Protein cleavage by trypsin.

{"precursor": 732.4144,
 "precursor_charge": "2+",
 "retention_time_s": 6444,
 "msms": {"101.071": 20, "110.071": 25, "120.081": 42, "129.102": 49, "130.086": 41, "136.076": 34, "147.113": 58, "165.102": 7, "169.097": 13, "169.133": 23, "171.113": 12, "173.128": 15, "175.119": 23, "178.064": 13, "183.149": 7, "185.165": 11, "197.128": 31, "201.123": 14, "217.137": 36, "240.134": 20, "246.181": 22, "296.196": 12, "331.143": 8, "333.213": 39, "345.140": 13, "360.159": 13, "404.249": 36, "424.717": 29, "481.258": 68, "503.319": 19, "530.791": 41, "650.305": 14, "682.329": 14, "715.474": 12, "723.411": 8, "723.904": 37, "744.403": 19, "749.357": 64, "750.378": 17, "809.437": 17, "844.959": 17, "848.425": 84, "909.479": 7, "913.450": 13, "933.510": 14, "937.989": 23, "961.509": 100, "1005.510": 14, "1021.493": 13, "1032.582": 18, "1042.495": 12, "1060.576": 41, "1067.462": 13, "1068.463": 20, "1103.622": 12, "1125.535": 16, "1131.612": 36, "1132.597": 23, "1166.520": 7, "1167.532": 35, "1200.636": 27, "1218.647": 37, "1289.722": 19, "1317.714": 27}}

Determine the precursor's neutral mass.
Neutral mass = 2 × (m/z − 1.00728) = 1462.814 Da.

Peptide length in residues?
14 residues long.

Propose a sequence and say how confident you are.
1) RYASVGDVIVASVK, probability 0.99

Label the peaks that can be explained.
129.10 is y1-H2O, 130.09 is y1-NH3, 136.08 is Imm-Y, 147.11 is y1, 171.11 is VA internal, 246.18 is y2, 333.21 is y3, 404.25 is y4, 424.72 is b8^2, 481.26 is b9^2, 503.32 is y5, 530.79 is b10^2, 715.47 is y7, 723.41 is precursor-H2O^2, 723.90 is precursor-NH3^2, 749.36 is b7, 848.43 is b8, 933.51 is a9, 961.51 is b9, 1032.58 is a10, 1060.58 is b10, 1103.62 is a11, 1131.61 is b11, 1200.64 is b12-H2O, 1218.65 is b12, 1289.72 is a13, 1317.71 is b13

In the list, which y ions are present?
y1, y2, y3, y4, y5 and y7.